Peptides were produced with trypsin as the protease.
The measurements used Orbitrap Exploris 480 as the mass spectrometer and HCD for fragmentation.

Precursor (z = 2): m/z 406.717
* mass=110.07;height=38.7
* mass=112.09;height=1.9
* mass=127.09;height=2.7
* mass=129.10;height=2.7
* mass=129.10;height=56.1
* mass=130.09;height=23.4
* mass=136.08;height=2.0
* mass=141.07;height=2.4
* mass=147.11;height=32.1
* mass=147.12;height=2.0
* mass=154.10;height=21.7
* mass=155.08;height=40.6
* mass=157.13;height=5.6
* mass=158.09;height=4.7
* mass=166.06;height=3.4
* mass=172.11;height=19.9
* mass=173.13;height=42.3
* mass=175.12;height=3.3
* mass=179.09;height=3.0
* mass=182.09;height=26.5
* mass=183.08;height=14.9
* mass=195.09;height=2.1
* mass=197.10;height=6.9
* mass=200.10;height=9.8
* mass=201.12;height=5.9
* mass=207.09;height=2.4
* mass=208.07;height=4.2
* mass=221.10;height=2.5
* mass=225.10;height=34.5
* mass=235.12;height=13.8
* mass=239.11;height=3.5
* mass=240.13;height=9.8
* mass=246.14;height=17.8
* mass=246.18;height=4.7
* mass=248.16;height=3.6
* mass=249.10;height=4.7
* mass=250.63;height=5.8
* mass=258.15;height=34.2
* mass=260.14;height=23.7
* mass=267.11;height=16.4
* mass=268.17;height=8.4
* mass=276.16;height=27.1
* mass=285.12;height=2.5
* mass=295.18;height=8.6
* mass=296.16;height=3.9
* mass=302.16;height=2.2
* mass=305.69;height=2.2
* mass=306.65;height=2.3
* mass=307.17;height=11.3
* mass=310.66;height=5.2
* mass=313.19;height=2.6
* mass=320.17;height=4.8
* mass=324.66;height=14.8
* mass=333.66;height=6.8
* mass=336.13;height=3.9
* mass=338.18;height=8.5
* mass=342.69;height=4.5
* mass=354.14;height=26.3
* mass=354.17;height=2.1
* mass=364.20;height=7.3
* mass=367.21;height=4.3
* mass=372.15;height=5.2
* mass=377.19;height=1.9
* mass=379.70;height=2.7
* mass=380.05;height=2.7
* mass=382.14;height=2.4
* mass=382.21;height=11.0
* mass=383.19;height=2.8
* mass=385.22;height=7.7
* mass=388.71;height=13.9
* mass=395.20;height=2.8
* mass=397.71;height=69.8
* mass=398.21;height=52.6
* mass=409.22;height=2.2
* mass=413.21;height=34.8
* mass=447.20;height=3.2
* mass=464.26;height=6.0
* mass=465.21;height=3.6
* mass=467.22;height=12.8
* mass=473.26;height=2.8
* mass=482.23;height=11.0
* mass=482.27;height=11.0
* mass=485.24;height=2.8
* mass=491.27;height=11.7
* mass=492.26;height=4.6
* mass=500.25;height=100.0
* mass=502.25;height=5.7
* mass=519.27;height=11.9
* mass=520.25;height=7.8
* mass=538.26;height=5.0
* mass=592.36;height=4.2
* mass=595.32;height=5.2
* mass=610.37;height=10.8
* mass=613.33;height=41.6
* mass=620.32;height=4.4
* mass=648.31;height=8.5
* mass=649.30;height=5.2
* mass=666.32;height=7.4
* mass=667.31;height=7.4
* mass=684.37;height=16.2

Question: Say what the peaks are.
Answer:
  147.11 y1 +K
  276.16 y2 +E
  413.21 y3 +H
  500.25 y4 +S
  250.63 y4 2+
  613.33 y5 +I
  307.17 y5 2+
  684.37 y6 +A
  342.69 y6 2+
  200.10 b2 +QA
  313.19 b3 +I
  666.32 b6 +SHE
  333.66 b6 2+
  129.10 y1-H2O
  130.09 y1-NH3
  258.15 y2-H2O
  395.20 y3-H2O
  482.23 y4-H2O
  595.32 y5-H2O
  182.09 b2-H2O
  183.08 b2-NH3
  295.18 b3-H2O
  296.16 b3-NH3
  382.21 b4-H2O
  383.19 b4-NH3
  519.27 b5-H2O
  520.25 b5-NH3
  260.14 b5-H2O 2+
  648.31 b6-H2O
  324.66 b6-H2O 2+
  172.11 a2
  397.71 p-H2O 2+
  398.21 p-NH3 2+
  173.13 internal IS-CO
  197.10 internal SH-CO
  201.12 internal IS
  207.09 internal SH-H2O
  225.10 internal SH
  239.11 internal HE-CO
  249.10 internal HE-H2O
  267.11 internal HE
  320.17 internal ISH-H2O
  336.13 internal SHE-H2O
  338.18 internal ISH
  354.14 internal SHE
  409.22 internal AISH
  467.22 internal ISHE
  110.07 imm(H)

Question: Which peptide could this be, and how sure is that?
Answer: QAISHEK, secure

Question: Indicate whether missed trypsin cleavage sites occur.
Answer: None.

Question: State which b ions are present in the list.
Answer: b2, b3 and b6.

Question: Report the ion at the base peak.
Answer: The signal at m/z 500.25 corresponds to y4, namely the last 4 residues (SHEK), charge 1+.

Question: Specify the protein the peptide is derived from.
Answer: Reductive dehalogenase (GQ588_12210, A0A857DLM6), residues 433 to 439; it is shared, with other genes numbering 1.